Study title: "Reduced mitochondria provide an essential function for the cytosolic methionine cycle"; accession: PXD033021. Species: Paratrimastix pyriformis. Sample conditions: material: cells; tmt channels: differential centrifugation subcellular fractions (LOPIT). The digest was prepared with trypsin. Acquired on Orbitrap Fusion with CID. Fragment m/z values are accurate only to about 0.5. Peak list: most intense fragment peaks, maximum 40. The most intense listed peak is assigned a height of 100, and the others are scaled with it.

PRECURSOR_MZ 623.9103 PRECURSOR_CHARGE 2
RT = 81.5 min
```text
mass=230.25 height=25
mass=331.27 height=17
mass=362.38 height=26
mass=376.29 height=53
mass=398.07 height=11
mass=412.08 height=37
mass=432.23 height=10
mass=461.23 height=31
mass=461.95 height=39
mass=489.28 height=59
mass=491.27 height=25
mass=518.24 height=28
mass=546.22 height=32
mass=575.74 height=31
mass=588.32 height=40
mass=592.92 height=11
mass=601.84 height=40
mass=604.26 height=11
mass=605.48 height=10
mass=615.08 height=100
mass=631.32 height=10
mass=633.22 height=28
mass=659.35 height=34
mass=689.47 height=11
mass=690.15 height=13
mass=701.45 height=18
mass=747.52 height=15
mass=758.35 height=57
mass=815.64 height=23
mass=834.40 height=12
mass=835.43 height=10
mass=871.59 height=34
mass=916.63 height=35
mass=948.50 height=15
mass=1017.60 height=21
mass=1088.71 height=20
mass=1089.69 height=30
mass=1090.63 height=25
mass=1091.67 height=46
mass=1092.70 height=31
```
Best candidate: [TMT6plex]-TTNLVLK[TMT6plex] - 99%
Elemental formula: C51[13C]8H105N11[15N]2O15; Monoisotopic mass: 1245.8062 Da; Intensity explained: 49%; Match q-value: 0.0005; Protein match: RNA polymerase-associated protein RTF1 (PAPYR_7696, A0ABQ8UCF9); Residues: 178-184
Peak identities: 615.08 is precursor-H2O^2+ | 489.28 is y2 | 758.35 is b5 | 376.29 is y1 | 588.32 is y3 | 916.63 is y6 | 659.35 is b4 | 871.59 is b6 | 546.22 is b3 | 518.24 is a3 | 815.64 is y5 | 701.45 is y4 | 331.27 is b1 | 432.23 is b2 | 631.32 is a4